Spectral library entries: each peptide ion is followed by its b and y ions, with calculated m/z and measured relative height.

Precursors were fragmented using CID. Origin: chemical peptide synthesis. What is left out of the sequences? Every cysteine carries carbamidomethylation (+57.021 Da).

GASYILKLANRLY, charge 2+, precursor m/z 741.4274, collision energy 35
mz[636.346]=100 = y5,
mz[749.430]=81 = y6,
mz[877.525]=75 = y7,
mz[990.609]=69 = y8,
mz[594.348]=43 = b11 2+,
mz[846.508]=37 = b8,
mz[650.890]=36 = b12 2+,
mz[712.917]=34 = y12 2+,
mz[565.309]=29 = y4,
mz[733.424]=26 = b7,
mz[677.398]=25 = y11 2+,
mz[516.298]=22 = b10 2+,
mz[492.245]=21 = b5,
mz[605.329]=20 = b6,
mz[552.350]=17 = y9 2+,
mz[917.545]=15 = b9,
mz[1103.693]=15 = y9,
mz[379.161]=8 = b4,
mz[451.266]=8 = y3,
mz[495.808]=8 = y8 2+,
mz[1031.588]=7 = b10,
mz[423.758]=5 = b8 2+,
mz[459.276]=5 = b9 2+,
mz[439.266]=4 = y7 2+,
mz[633.882]=3 = y10 2+,
mz[1187.690]=3 = b11,
mz[367.216]=2 = b7 2+,
mz[216.098]=1 = b3,
mz[295.165]=1 = y2,
mz[1266.757]=1 = y10

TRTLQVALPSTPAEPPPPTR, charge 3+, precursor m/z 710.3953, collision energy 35
mz[623.825]=100 = y12 2+,
mz[664.378]=71 = y6,
mz[883.536]=71 = b8,
mz[733.404]=54 = b14 2+,
mz[961.510]=49 = y9,
mz[481.259]=39 = y9 2+,
mz[332.692]=34 = y6 2+,
mz[584.838]=29 = b11 2+,
mz[770.452]=20 = b7,
mz[1168.668]=17 = b11,
mz[1246.643]=15 = y12,
mz[442.272]=12 = b8 2+,
mz[567.325]=12 = y5,
mz[668.883]=12 = b13 2+,
mz[699.415]=12 = b6,
mz[885.991]=12 = y17 2+,
mz[470.272]=10 = y4,
mz[1465.801]=10 = b14,
mz[490.798]=7 = b9 2+,
mz[531.783]=7 = y10 2+,
mz[680.367]=7 = y13 2+,
mz[781.930]=7 = b15 2+,
mz[793.420]=7 = y7,
mz[284.166]=5 = y5 2+,
mz[385.730]=5 = b7 2+,
mz[600.346]=5 = b5,
mz[864.457]=5 = y8,
mz[715.886]=2 = y14 2+,
mz[830.457]=2 = b16 2+,
mz[1062.558]=2 = y10,
mz[1067.621]=2 = b10

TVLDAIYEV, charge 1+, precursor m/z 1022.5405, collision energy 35
mz[905.461]=100 = b8,
mz[613.356]=47 = b6,
mz[776.419]=41 = b7,
mz[822.424]=12 = y7,
mz[500.271]=11 = b5,
mz[594.313]=4 = y5,
mz[709.340]=4 = y6,
mz[429.234]=3 = b4,
mz[523.276]=3 = y4,
mz[410.192]=2 = y3

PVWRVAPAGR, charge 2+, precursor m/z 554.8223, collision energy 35
mz[709.414]=100 = b6,
mz[570.336]=96 = y6,
mz[471.267]=68 = y5,
mz[934.526]=63 = b9,
mz[400.230]=56 = y4,
mz[456.762]=45 = y8 2+,
mz[539.309]=40 = b4,
mz[383.208]=29 = b3,
mz[877.504]=26 = b8,
mz[439.256]=22 = b8 2+,
mz[175.119]=21 = y1,
mz[506.296]=19 = y9 2+,
mz[355.211]=18 = b6 2+,
mz[638.377]=16 = b5,
mz[197.128]=14 = b2,
mz[403.737]=13 = b7 2+,
mz[232.140]=9 = y2,
mz[363.722]=9 = y7 2+,
mz[467.767]=9 = b9 2+,
mz[726.437]=5 = y7,
mz[303.178]=3 = y3,
mz[806.467]=3 = b7,
mz[912.516]=3 = y8,
mz[285.672]=2 = y6 2+

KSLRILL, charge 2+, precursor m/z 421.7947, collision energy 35
mz[714.487]=100 = y6,
mz[356.247]=32 = b6 2+,
mz[627.455]=17 = y5,
mz[598.404]=6 = b5,
mz[711.488]=5 = b6,
mz[245.186]=4 = y2,
mz[514.371]=4 = y4,
mz[132.102]=3 = y1,
mz[299.705]=3 = b5 2+,
mz[485.319]=3 = b4,
mz[216.134]=1 = b2,
mz[329.218]=1 = b3,
mz[358.270]=1 = y3

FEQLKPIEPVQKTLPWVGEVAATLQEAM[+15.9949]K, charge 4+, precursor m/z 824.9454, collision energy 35
mz[773.763]=100 = b20 3+,
mz[1110.607]=97 = b19 2+,
mz[740.740]=93 = b19 3+,
mz[978.492]=79 = y9,
mz[1017.575]=78 = b17 2+,
mz[797.442]=57 = b21 3+,
mz[735.371]=50 = y6,
mz[968.041]=47 = b16 2+,
mz[622.286]=46 = y5,
mz[907.455]=45 = y8,
mz[854.804]=36 = b23 3+,
mz[836.418]=35 = y7,
mz[1046.085]=27 = b18 2+,
mz[1050.569]=27 = y28 3+,
mz[1160.141]=27 = b20 2+,
mz[494.228]=26 = y4,
mz[985.535]=25 = b8,
mz[856.493]=21 = b7,
mz[678.719]=20 = b17 3+,
mz[774.890]=19 = y14 2+,
mz[1001.878]=18 = b27 3+,
mz[1007.555]=13 = y27 3+,
mz[1195.660]=13 = b21 2+,
mz[603.805]=12 = y11 2+,
mz[739.065]=12 = y20 3+,
mz[769.932]=12 = b13 2+,
mz[814.430]=11 = y22 3+,
mz[591.332]=9 = b10 2+,
mz[697.726]=9 = b18 3+,
mz[994.530]=9 = y18 2+,
mz[365.185]=8 = y3,
mz[719.409]=8 = b12 2+,
mz[1181.656]=8 = b10,
mz[646.356]=7 = b5,
mz[655.361]=7 = b11 2+,
mz[875.001]=7 = b15 2+,
mz[930.482]=7 = y17 2+,
mz[1058.559]=7 = y19 2+,
mz[1077.561]=7 = y10,
mz[1338.244]=7 = b24 2+,
mz[518.261]=6 = b4,
mz[541.798]=6 = b9 2+,
mz[645.696]=6 = b16 3+,
mz[706.042]=6 = y19 3+,
mz[743.409]=6 = b6,
mz[935.185]=6 = b25 3+,
mz[964.868]=6 = y26 3+,
mz[1231.178]=6 = b22 2+,
mz[493.271]=5 = b8 2+,
mz[852.124]=5 = y23 3+,
mz[884.475]=5 = y24 3+,
mz[892.498]=5 = b24 3+,
mz[1281.702]=5 = b23 2+,
mz[294.148]=4 = y2,
mz[454.231]=4 = y8 2+,
mz[489.750]=4 = y9 2+,
mz[583.670]=4 = b15 3+,
mz[632.316]=4 = y12 2+,
mz[681.850]=4 = y13 2+,
mz[879.958]=4 = y16 2+,
mz[1082.588]=4 = b9,
mz[1108.093]=4 = y20 2+,
mz[1263.625]=4 = y12,
mz[1309.715]=4 = b11,
mz[277.118]=3 = b2,
mz[405.177]=3 = b3,
mz[771.415]=3 = y21 3+,
mz[927.174]=3 = y25 3+,
mz[311.647]=2 = y5 2+,
mz[418.713]=2 = y7 2+,
mz[539.284]=2 = y10 2+,
mz[663.356]=2 = y18 3+,
mz[1402.273]=2 = b25 2+,
mz[479.942]=1 = b12 3+,
mz[551.319]=1 = b14 3+,
mz[1156.620]=1 = y21 2+,
mz[1206.604]=1 = y11,
mz[1466.795]=1 = b26 2+

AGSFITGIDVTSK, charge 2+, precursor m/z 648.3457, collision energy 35
mz[820.441]=100 = y8,
mz[719.393]=63 = y7,
mz[933.525]=28 = y9,
mz[549.288]=24 = y5,
mz[476.250]=21 = b5,
mz[577.298]=15 = b6,
mz[335.193]=12 = y3,
mz[363.166]=9 = b4,
mz[662.372]=9 = y6,
mz[747.404]=8 = b8,
mz[540.800]=7 = y10 2+,
mz[434.261]=6 = y4,
mz[961.499]=6 = b10,
mz[584.316]=4 = y11 2+,
mz[634.320]=4 = b7,
mz[862.430]=4 = b9,
mz[1080.594]=4 = y10,
mz[1062.547]=3 = b11,
mz[234.145]=2 = y2,
mz[216.098]=1 = b3

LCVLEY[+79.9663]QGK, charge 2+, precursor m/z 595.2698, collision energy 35
mz[817.349]=100 = y6,
mz[916.418]=89 = y7,
mz[274.122]=41 = b2,
mz[373.190]=38 = b3,
mz[704.265]=38 = y5,
mz[538.728]=30 = y8 2+,
mz[575.223]=30 = y4,
mz[486.274]=11 = b4,
mz[615.317]=7 = b5,
mz[458.712]=6 = y7 2+,
mz[858.347]=4 = b6,
mz[986.405]=4 = b7,
mz[332.193]=3 = y3,
mz[1043.427]=3 = b8,
mz[204.134]=2 = y2,
mz[352.636]=2 = y5 2+,
mz[1076.448]=2 = y8,
mz[409.178]=1 = y6 2+

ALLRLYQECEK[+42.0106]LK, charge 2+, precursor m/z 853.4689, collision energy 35
mz[987.562]=100 = b8,
mz[1276.635]=97 = b10,
mz[1446.741]=92 = b11,
mz[1559.825]=89 = b12,
mz[719.376]=60 = y5,
mz[730.461]=54 = b6,
mz[723.874]=40 = b11 2+,
mz[430.302]=37 = y3,
mz[858.520]=35 = b7,
mz[1147.593]=33 = b9,
mz[1139.540]=29 = y8,
mz[1252.624]=28 = y9,
mz[976.477]=23 = y7,
mz[454.314]=22 = b4,
mz[761.408]=17 = y11 2+,
mz[567.398]=13 = b5,
mz[704.866]=10 = y10 2+,
mz[260.197]=9 = y2,
mz[559.345]=9 = y4,
mz[574.300]=8 = b9 2+,
mz[780.416]=7 = b12 2+,
mz[365.734]=4 = b6 2+,
mz[817.950]=4 = y12 2+,
mz[638.821]=3 = b10 2+,
mz[1408.725]=3 = y10,
mz[1521.809]=3 = y11,
mz[298.213]=2 = b3,
mz[488.742]=2 = y7 2+,
mz[570.274]=2 = y8 2+,
mz[848.418]=2 = y6,
mz[424.713]=1 = y6 2+

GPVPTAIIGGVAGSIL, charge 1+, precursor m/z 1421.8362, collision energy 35
mz[1290.742]=100 = b15,
mz[1168.694]=41 = y13,
mz[962.567]=34 = b11,
mz[1177.658]=31 = b14,
mz[1033.604]=29 = b12,
mz[1090.625]=22 = b13,
mz[749.456]=19 = b8,
mz[806.477]=11 = b9,
mz[786.472]=7 = y9,
mz[863.499]=7 = b10,
mz[636.372]=6 = b7,
mz[523.287]=3 = b6,
mz[673.388]=3 = y8,
mz[899.556]=3 = y10,
mz[452.250]=2 = b5,
mz[1267.762]=2 = y14,
mz[1364.815]=2 = y15,
mz[559.345]=1 = y6,
mz[616.366]=1 = y7,
mz[970.593]=1 = y11

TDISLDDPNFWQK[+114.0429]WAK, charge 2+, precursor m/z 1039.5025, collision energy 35
mz[1318.669]=100 = y9,
mz[1433.696]=33 = y10,
mz[1548.723]=27 = y11,
mz[960.505]=26 = y6,
mz[760.336]=19 = b7,
mz[774.426]=16 = y5,
mz[874.923]=15 = y13 2+,
mz[646.367]=14 = y4,
mz[931.465]=14 = y14 2+,
mz[659.838]=11 = y9 2+,
mz[1107.573]=10 = y7,
mz[404.229]=9 = y3,
mz[1118.500]=8 = b10,
mz[831.407]=7 = y12 2+,
mz[645.309]=6 = b6,
mz[717.352]=5 = y10 2+,
mz[1221.616]=5 = y8,
mz[1304.579]=5 = b11,
mz[1674.776]=5 = b13,
mz[417.198]=4 = b4,
mz[530.282]=4 = b5,
mz[1661.807]=4 = y12,
mz[1861.923]=4 = y14,
mz[611.312]=3 = y8 2+,
mz[971.432]=3 = b9,
mz[1432.638]=3 = b12,
mz[1748.839]=3 = y13,
mz[1860.855]=3 = b14,
mz[857.389]=2 = b8,
mz[966.450]=2 = b15 2+,
mz[988.979]=2 = y15 2+,
mz[1931.892]=2 = b15,
mz[330.166]=1 = b3

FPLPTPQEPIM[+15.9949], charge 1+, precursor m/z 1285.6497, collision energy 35
mz[910.467]=100 = b8,
mz[730.344]=77 = y6,
mz[928.444]=77 = y8,
mz[1120.604]=67 = b10,
mz[1041.529]=21 = y9,
mz[781.424]=11 = b7,
mz[376.190]=9 = y3,
mz[1138.581]=8 = y10,
mz[556.313]=5 = b5,
mz[505.233]=4 = y4,
mz[831.392]=3 = y7,
mz[1007.520]=3 = b9